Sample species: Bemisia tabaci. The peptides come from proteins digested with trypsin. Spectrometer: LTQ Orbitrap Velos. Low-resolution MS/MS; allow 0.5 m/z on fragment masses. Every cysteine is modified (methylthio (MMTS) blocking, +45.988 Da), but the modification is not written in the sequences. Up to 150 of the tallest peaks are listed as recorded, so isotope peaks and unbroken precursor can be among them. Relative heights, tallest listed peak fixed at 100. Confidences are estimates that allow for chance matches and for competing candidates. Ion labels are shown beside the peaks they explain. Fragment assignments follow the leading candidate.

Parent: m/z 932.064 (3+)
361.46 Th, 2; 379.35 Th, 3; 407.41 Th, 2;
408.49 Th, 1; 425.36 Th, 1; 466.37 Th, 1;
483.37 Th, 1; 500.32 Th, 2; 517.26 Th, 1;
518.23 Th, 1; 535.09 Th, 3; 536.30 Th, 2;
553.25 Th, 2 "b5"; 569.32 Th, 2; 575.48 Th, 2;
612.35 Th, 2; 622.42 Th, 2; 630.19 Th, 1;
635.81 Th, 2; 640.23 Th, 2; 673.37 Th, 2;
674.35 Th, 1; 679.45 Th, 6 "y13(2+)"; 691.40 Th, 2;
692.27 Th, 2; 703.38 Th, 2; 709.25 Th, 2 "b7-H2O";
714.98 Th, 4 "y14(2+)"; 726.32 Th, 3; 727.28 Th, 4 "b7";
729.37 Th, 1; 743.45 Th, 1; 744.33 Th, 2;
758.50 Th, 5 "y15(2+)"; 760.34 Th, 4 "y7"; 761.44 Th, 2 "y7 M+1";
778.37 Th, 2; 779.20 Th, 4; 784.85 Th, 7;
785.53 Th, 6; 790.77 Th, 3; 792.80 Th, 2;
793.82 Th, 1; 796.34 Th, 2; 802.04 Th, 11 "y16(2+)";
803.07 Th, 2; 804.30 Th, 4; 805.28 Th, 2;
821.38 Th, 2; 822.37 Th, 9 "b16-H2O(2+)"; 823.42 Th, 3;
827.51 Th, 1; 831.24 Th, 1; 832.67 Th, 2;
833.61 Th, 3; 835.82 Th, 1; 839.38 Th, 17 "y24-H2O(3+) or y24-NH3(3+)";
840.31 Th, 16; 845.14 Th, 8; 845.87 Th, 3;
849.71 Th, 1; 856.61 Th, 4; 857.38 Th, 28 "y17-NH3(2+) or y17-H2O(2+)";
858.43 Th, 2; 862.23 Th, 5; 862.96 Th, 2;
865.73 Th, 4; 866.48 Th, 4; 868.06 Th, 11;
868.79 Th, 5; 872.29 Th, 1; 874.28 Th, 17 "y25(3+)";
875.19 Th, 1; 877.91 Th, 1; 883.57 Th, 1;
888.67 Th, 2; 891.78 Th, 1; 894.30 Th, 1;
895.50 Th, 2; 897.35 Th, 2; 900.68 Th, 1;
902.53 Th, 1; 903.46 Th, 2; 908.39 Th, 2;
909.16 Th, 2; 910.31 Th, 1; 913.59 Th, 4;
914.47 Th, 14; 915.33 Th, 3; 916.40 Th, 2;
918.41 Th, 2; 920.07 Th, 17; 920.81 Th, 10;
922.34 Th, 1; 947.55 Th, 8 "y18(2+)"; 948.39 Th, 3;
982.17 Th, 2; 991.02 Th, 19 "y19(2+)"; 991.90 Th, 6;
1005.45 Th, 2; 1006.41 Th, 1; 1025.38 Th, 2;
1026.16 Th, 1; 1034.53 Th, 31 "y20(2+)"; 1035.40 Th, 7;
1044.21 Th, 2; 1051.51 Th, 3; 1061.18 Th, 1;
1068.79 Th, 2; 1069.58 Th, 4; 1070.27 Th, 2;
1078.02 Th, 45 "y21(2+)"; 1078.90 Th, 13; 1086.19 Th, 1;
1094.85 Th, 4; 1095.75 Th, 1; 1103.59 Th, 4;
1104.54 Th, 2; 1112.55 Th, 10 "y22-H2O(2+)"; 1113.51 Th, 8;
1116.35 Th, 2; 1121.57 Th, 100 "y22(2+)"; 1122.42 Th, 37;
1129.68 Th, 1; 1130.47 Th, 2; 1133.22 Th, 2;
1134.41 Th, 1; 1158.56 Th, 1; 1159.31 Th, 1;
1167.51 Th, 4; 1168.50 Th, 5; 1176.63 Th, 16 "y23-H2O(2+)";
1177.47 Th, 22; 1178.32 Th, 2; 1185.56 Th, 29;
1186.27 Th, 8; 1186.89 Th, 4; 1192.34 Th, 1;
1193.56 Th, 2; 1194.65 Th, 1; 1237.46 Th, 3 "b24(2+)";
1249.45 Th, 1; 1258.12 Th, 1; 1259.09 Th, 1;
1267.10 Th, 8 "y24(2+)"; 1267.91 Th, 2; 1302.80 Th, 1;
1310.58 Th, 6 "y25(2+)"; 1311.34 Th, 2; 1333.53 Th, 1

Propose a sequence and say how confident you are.
SSSYQSSSSYQSSASHQSSASHQSSSK (confidence 99%)

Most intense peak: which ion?
The ion observed at m/z 1121.57 is y22(2+). It represents the last 22 residues (SSSSYQSSASHQSSASHQSSSK), charge 2+.

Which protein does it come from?
Integrin alpha-PS2 (BEMITA_LOCUS5559, A0A9P0G3L1), residues 1441 to 1467.

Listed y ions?
y7, y13, y14, y15, y16, y18, y19, y20, y21, y22, y24 and y25.